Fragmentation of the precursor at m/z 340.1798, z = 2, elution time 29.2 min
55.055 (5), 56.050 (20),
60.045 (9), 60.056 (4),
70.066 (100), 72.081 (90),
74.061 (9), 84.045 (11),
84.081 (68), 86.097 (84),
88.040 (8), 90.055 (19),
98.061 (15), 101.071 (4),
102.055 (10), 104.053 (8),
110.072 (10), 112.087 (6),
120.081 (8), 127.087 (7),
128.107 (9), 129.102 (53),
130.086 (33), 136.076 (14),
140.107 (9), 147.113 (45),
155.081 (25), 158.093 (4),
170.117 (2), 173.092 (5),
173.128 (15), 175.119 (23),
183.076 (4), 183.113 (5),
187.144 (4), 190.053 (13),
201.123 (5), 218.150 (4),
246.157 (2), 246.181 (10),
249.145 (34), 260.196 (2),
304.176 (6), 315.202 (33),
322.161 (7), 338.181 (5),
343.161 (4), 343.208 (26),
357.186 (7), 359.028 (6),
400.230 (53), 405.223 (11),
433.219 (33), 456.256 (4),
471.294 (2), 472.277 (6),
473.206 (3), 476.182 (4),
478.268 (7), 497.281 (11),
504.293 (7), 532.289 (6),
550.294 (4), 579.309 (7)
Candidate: (-17.03)-QAPGPAR (0.98)
Monoisotopic mass: 678.3449 Da
Mass error: +0.2 ppm
Share of listed intensity explained: 28%
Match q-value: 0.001
Measured neutral mass: 678.345 Da
Order not shown by the fragments: Q1-A2
Annotated peaks: {"imm P": 70.066, "a1": 84.045, "imm Q": 101.071, "imm R-NH3": 112.087, "a2": 155.081, "y1-NH3": 158.093, "y1": 175.119, "b2": 183.076, "y2": 246.157, "y5 2+": 249.145, "y3": 343.208, "y4": 400.230, "y5": 497.281}

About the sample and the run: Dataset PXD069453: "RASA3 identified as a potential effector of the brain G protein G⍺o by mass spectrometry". Sampled organism(s): Mus musculus. The sample: material: whole brain lysate immunoprecipitate; treatment: anti-Gαo IP, GDP; dose: 100 µM nucleotide; extract: gel plug in-gel tryptic digest. The sample was digested using trypsin. Note that the instrument was Q Exactive Plus.